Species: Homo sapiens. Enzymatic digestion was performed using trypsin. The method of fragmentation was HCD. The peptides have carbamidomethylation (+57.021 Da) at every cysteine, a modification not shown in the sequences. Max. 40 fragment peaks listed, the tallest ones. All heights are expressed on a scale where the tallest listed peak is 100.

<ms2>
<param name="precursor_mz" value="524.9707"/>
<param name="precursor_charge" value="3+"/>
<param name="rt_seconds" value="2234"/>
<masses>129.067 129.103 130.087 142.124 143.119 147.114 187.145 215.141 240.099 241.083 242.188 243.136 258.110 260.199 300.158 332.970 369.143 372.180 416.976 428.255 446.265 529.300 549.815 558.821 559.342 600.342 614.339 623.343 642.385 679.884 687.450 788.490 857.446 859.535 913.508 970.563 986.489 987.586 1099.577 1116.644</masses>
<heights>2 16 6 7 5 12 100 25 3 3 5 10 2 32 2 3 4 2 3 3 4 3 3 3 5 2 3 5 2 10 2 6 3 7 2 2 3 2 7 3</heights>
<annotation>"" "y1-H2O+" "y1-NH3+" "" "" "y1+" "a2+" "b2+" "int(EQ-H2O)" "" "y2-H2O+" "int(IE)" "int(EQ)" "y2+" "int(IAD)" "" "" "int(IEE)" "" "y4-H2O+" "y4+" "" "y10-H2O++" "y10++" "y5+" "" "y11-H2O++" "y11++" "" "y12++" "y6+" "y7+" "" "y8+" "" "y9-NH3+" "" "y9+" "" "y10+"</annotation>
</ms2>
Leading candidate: TIIEEQATKIADLK [99%]
Chemical formula: C69H121N17O24
Theoretical neutral mass: 1571.8770 Da
Precursor mass error: +8.4 ppm
Matched intensity: 85%
From protein: Nuclear receptor-binding factor 2 (NRBF2, Q96F24)
Protein positions: 166-179
Measured neutral mass: 1571.890 Da
Order taken from the database: T1-I2, A11-D12